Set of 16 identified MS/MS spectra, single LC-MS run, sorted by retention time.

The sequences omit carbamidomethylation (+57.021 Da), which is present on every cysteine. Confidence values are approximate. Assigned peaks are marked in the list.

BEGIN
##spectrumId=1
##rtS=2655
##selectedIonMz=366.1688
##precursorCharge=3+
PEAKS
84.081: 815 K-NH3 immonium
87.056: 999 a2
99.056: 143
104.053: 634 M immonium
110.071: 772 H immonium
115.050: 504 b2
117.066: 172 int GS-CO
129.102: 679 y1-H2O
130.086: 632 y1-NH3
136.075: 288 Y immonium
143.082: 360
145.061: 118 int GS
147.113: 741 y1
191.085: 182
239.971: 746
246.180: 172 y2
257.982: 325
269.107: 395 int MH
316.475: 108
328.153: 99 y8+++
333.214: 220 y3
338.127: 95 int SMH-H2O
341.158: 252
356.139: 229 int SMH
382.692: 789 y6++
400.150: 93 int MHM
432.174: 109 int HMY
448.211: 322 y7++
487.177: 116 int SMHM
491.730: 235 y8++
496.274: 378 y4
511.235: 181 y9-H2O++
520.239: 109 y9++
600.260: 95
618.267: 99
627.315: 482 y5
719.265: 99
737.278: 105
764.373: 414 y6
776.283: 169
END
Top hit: GGSMHMYSVK
Match confidence: 99%
Also possible: nothing close

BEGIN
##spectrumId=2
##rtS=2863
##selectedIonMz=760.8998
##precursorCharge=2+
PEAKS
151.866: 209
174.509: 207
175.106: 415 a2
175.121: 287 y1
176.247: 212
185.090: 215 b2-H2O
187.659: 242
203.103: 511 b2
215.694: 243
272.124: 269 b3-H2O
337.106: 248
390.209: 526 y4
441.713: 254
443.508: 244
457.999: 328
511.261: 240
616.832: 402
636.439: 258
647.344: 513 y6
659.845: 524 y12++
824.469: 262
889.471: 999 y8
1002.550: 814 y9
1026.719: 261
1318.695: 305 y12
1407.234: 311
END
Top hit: TTSTQLEIEKSGAR
Match confidence: 90%
Also possible: nothing close

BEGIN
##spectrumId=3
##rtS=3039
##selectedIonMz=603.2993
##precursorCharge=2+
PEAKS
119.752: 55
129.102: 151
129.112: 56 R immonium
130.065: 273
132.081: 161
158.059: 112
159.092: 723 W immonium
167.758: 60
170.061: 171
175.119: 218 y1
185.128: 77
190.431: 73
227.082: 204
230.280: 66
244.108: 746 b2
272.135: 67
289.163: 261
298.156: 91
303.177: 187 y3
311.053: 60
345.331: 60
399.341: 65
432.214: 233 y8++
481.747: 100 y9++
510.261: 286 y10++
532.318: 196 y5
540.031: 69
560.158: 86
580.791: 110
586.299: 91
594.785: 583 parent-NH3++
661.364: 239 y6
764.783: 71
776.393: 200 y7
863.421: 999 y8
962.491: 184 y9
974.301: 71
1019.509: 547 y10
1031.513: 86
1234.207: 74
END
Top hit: WGVSDETKGAR
Match confidence: 99%
Also possible: nothing close

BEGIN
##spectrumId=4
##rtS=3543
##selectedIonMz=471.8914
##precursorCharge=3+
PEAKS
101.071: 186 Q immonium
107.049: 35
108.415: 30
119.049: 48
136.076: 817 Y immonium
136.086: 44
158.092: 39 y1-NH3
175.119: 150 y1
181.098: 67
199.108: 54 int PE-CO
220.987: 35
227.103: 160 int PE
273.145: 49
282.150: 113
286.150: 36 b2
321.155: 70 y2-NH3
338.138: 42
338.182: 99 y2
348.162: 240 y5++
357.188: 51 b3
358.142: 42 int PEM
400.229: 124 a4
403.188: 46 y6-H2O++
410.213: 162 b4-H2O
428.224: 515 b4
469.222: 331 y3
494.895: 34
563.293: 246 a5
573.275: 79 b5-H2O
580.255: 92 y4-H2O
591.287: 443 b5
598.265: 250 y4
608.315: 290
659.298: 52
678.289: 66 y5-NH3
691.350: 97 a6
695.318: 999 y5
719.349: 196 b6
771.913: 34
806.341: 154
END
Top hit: ERAAYQPEMYR
Match confidence: 99%
Also possible: nothing close

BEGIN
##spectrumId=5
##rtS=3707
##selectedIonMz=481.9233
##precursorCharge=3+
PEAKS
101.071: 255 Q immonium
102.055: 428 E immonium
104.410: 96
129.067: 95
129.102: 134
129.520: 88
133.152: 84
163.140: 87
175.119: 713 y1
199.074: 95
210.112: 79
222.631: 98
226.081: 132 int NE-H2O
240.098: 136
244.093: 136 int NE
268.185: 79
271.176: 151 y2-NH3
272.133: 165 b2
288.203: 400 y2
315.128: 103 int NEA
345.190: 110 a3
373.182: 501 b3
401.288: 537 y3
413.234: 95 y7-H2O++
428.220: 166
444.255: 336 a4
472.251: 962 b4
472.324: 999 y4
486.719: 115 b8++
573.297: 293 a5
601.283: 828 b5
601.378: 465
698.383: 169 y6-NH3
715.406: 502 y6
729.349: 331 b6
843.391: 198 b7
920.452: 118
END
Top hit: RDTVEQNEALLR
Match confidence: 99%
Also possible: nothing close

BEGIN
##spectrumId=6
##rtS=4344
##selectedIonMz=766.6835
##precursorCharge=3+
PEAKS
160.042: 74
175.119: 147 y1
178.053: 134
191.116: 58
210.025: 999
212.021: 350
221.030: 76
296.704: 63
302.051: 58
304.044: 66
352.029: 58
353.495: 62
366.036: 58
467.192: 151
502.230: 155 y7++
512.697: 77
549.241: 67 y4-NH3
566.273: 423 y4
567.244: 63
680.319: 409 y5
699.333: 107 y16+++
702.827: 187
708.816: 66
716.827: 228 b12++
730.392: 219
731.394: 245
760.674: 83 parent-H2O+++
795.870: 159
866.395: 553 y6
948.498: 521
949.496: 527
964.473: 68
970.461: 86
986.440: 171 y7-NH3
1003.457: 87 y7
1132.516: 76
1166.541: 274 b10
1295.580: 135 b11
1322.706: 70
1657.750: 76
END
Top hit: SDAYRKTQTDEHWNPYMR
Match confidence: 90%
Also possible: nothing close

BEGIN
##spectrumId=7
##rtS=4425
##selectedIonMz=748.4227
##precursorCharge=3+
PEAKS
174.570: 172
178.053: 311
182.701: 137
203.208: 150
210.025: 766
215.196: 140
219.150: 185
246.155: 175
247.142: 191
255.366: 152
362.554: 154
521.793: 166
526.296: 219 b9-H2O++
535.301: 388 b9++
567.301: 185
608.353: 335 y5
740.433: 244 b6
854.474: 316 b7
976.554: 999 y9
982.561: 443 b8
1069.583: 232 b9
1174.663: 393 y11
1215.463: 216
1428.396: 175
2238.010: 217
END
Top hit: VLREIENKSPTPSIAPHLNK
Match confidence: 90%
Also possible: nothing close

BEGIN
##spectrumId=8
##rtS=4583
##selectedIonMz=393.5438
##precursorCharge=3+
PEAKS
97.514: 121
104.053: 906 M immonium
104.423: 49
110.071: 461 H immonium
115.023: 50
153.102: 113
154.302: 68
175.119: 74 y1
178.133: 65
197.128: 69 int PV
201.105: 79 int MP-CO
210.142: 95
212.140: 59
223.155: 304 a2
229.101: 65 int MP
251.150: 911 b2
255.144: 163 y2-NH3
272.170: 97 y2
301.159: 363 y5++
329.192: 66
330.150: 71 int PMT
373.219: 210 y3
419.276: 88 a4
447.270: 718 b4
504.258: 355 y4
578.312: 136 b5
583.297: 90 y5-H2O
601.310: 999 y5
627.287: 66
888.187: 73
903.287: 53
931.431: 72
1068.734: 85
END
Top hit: HLPVMPMTPR
Match confidence: 99%
Also possible: nothing close

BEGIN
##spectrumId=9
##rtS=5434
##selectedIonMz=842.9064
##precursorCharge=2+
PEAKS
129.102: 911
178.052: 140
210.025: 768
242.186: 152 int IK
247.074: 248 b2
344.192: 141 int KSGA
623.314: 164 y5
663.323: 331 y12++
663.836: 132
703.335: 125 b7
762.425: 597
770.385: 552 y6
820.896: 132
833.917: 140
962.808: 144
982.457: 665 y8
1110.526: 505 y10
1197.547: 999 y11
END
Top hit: MDIKSGAPDFPSTYR
Match confidence: 99%
Also possible: nothing close

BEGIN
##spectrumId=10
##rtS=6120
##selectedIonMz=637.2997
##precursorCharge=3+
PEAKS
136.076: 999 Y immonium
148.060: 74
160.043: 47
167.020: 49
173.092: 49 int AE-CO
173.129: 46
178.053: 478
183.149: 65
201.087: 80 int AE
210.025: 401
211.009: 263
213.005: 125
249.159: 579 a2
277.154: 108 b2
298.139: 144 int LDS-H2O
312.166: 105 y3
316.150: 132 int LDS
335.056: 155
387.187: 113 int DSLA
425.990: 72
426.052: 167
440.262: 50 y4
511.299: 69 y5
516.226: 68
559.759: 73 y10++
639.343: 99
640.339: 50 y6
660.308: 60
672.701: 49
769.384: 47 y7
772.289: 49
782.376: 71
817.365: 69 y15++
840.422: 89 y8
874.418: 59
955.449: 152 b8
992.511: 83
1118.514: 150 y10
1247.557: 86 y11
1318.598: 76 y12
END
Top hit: YLDSLAEYDAEEAKHGV
Match confidence: 99%
Also possible: nothing close

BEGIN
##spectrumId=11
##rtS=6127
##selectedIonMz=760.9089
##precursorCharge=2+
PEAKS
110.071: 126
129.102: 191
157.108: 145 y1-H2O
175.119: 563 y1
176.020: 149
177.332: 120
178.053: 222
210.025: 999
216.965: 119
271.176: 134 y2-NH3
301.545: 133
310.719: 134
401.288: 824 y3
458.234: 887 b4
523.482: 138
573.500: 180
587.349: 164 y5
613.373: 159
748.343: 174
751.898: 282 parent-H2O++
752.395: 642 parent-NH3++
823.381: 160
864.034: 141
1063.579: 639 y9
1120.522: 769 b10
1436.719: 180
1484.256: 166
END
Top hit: RVSDAYLEADILR
Match confidence: 90%
Also possible: nothing close

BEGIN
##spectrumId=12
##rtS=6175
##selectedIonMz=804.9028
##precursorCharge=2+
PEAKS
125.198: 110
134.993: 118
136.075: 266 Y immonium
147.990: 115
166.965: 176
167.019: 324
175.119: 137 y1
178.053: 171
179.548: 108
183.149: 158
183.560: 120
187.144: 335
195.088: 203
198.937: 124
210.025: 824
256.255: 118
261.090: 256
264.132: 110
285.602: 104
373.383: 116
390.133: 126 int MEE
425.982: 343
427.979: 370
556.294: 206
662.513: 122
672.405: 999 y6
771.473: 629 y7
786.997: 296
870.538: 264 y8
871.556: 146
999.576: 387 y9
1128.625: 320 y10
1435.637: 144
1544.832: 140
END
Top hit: GYMEEEVVPVTVTR
Match confidence: 90%
Also possible: nothing close

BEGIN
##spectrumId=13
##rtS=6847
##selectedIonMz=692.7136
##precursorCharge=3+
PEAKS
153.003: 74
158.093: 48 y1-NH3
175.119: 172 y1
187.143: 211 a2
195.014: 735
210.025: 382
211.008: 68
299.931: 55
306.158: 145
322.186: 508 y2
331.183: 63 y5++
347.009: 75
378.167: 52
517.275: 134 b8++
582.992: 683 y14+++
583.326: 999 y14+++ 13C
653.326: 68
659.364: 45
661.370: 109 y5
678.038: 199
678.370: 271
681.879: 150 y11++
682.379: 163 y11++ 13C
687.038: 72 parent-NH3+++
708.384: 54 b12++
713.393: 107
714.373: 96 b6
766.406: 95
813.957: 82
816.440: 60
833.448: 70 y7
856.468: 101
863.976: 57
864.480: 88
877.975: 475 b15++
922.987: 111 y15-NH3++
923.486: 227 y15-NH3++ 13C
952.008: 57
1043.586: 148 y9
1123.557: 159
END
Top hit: TLDVREYRPLATPIEFR
Match confidence: 90%
Also possible: nothing close

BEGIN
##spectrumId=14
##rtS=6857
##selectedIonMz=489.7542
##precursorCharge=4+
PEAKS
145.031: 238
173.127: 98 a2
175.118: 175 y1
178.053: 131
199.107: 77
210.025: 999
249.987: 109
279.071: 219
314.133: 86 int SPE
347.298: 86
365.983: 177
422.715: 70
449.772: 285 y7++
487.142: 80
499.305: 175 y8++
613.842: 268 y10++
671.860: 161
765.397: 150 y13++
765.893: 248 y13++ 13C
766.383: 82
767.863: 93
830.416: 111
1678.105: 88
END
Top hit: ISPESTDNDVLRLFGHR
Match confidence: 90%
Also possible: nothing close

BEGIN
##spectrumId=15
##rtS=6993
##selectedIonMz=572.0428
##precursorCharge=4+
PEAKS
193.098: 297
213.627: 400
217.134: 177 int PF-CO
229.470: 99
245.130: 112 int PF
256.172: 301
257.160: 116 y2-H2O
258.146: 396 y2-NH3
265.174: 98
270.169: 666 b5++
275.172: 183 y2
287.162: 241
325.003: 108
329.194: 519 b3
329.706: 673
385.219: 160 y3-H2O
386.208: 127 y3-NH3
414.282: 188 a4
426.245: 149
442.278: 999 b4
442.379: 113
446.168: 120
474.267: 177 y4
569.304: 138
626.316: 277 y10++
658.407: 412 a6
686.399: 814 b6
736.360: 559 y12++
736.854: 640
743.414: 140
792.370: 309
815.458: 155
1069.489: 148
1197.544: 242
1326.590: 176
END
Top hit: ATRIPFQGYDMDRFLAQQK
Match confidence: 90%
Also possible: nothing close

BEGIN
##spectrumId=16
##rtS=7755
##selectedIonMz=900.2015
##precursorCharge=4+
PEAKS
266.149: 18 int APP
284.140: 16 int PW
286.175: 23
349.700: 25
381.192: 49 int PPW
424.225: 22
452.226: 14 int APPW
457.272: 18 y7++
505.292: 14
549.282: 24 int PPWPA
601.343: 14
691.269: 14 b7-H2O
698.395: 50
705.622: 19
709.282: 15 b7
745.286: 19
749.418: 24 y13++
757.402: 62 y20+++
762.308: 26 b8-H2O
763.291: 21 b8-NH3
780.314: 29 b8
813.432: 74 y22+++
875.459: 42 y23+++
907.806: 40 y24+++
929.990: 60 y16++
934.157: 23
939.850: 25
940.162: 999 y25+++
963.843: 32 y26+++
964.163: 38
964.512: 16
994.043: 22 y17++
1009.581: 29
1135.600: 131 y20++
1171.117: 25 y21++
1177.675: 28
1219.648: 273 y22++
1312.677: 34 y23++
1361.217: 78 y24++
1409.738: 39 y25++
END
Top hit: SNYDGTAAPPWPAPGEKPTYPSALSEFPLQRPR
Match confidence: 90%
Also possible: nothing close
Protein: Uncharacterized protein (C3747_37g241, A0A2V2X6K5)
Species: Trypanosoma cruzi

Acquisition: The study covers Leishmania tarentolae and Trypanosoma cruzi cruzi. Cleaved with trypsin. The experiment used Q Exactive as its mass spectrometer.